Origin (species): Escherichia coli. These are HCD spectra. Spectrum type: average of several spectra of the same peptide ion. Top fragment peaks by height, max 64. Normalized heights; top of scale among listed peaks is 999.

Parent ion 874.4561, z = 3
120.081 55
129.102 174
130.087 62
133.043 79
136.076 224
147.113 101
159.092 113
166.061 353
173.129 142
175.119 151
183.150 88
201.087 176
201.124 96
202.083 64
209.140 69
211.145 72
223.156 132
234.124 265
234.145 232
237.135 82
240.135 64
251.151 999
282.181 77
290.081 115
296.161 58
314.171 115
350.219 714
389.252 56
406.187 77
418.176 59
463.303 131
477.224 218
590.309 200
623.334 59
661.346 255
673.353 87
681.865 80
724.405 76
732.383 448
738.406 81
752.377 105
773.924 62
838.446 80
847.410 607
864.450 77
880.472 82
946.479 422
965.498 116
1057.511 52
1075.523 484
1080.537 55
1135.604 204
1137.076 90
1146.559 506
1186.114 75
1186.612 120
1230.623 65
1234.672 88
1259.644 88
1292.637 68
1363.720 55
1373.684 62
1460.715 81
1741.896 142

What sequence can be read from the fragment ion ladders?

The neutral mass of the precursor (m/z 874.4561, 3+) is 2620.346 Da.

Here is the y series, read from the C-terminus and starting from water plus a proton (19.018):
y1 175.119: +156.101 = R
y3 406.187: +231.068 = a mass that would fit C + Q
y4 477.224: +71.037 = A
y5 590.309: +113.085 = L/I
y6 661.346: +71.037 = A
y7 732.383: +71.037 = A
y8 847.410: +115.027 = D
y9 946.479: +99.069 = V
y10 1075.523: +129.044 = E
y11 1146.559: +71.036 = A
y12 1259.644: +113.085 = L/I
y13 1373.684: +114.040 = N
y14 1460.715: +87.031 = S
y 1741.896: +281.181 = a stretch that the mass alone does not identify
MH+ minus the last y ion: 879.46 = a stretch that the mass alone does not identify

b ladder (N-terminus first), start = proton (1.007):
b2 251.151: +250.144 = a mass that would fit H + L/I
b3 350.219: +99.068 = V
b4 463.303: +113.084 = L/I
b 623.334: +160.031 = a mass that would fit C + G
b 752.377: +129.043 = E
b 880.472: +128.095 = K

So far the sequence reads [250.144 Da]VL[160.031 Da]EK[281.181 Da]SNLAEVDAALA[231.068 Da]R, with masses in place of the unread parts. L = Leu or Ile.

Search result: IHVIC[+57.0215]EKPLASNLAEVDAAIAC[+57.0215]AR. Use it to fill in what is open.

The gap of 250.144 is IH, calculated 250.143.
The gap of 160.031 is C[+57.0215], calculated 160.031.
The gap of 281.181 is PLA, calculated 281.174.
The gap of 231.068 is C[+57.0215]A, calculated 231.068.
Its calculated mass is 2620.347 Da, and the precursor gives 2620.346.

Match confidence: secure
Fragment ions: b2 (251.151), b3 (350.219), y8 (847.410), y11 (1146.559), y10 (1075.523), y7 (732.383), y9 (946.479), y6 (661.346), y4 (477.224), y5 (590.309), internal AE (201.087), y1 (175.119), y17 (1741.896), a2 (223.156), b4 (463.303), y22++ isotope (1186.612), internal LAE (314.171), internal C[+57.0215]E (290.081), b6 (752.377), y12 (1259.644), internal PL-CO (183.150), b12-NH3++ (673.353), internal HV (237.135), b7 (880.472), y14 (1460.715), b13++ (738.406), b12++ (681.865), b15++ (838.446), immonium C(cam) (133.043), y3 (406.187), internal PLA (282.181), y22++ (1186.114), internal PL (211.145), internal HV-CO (209.140), internal SN (202.083), b14++ (773.924), y13 (1373.684), internal C[+57.0215]EK (418.176), b5 (623.334), internal LAE-H2O (296.161), y10-H2O (1057.511)